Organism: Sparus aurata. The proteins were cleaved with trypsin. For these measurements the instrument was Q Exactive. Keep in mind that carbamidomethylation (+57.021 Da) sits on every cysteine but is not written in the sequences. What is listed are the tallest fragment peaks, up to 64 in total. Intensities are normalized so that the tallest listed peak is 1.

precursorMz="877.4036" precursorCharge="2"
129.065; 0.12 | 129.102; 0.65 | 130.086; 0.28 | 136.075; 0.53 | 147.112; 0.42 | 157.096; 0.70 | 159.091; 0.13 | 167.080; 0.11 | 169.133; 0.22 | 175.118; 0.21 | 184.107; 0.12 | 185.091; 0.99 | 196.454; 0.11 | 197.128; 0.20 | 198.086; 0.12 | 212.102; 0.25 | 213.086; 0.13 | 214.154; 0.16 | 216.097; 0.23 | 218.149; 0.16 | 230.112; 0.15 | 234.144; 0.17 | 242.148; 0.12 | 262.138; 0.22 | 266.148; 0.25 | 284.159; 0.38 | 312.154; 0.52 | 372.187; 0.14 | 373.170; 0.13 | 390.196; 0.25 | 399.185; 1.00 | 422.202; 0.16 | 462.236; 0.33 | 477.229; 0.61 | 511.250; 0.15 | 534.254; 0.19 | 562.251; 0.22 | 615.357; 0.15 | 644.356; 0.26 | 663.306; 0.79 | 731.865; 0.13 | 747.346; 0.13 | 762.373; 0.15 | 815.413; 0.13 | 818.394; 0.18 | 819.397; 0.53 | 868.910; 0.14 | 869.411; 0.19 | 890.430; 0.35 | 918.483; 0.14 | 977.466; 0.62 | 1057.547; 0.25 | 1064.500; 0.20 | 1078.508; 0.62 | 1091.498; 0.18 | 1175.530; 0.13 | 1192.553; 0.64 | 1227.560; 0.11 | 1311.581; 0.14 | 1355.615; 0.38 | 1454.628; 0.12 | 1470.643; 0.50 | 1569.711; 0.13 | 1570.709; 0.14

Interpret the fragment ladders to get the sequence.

The precursor's neutral mass is 1752.793 Da, given m/z 877.4036 and charge 2+.

With water plus a proton (19.018) as the starting point, the y ladder from the C-terminus reads:
y1 147.112: +128.094 = K
y2 262.138: +115.026 = D
y3 390.196: +128.058 = Q
y4 477.229: +87.033 = S
y5 663.306: +186.077 = W
y6 762.373: +99.067 = V
y7 819.397: +57.024 = G
y8 890.430: +71.033 = A
y9 977.466: +87.036 = S
y10 1078.508: +101.042 = T
y11 1192.553: +114.045 = N
y12 1355.615: +163.062 = Y
y13 1470.643: +115.028 = D
y14 1569.711: +99.068 = V
Subtract the last y ion from the whole peptide (MH+): 184.09 = maybe P + S; order not shown

Beginning at a proton (1.007), read the b ions from the N-terminus:
b2 185.091: +184.084 = maybe P + S; order not shown
b3 284.159: +99.068 = V
b4 399.185: +115.026 = D
b5 562.251: +163.066 = Y
b ion 1091.498: +529.247 = a gap of unknown composition

Together the steps give <gap 184.084>VDYNTSAGVWSQDK, with each open stretch written as its mass.

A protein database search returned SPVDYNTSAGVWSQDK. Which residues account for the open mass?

Gap 184.084 -> SP (184.085)
Whole peptide: calculated 1752.795 Da, measured 1752.793.

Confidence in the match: 99%
Assignments: 129.065 internal AG, 129.102 y1-H2O, 130.086 y1-NH3, 136.075 Imm-Y, 147.112 y1, 157.096 a2, 159.091 Imm-W, 167.080 b2-H2O, 169.133 internal PV-CO, 185.091 b2, 197.128 internal PV, 198.086 internal NT-H2O, 216.097 internal NT, 262.138 y2, 266.148 b3-H2O, 284.159 b3, 312.154 internal PVD, 372.187 y3-H2O, 373.170 y3-NH3, 390.196 y3, 399.185 b4, 477.229 y4, 534.254 a5, 562.251 b5, 663.306 y5, 762.373 y6, 819.397 y7, 890.430 y8, 977.466 y9, 1078.508 y10, 1091.498 b11, 1175.530 y11-NH3, 1192.553 y11, 1355.615 y12, 1470.643 y13, 1569.711 y14, 1570.709 y14 iso1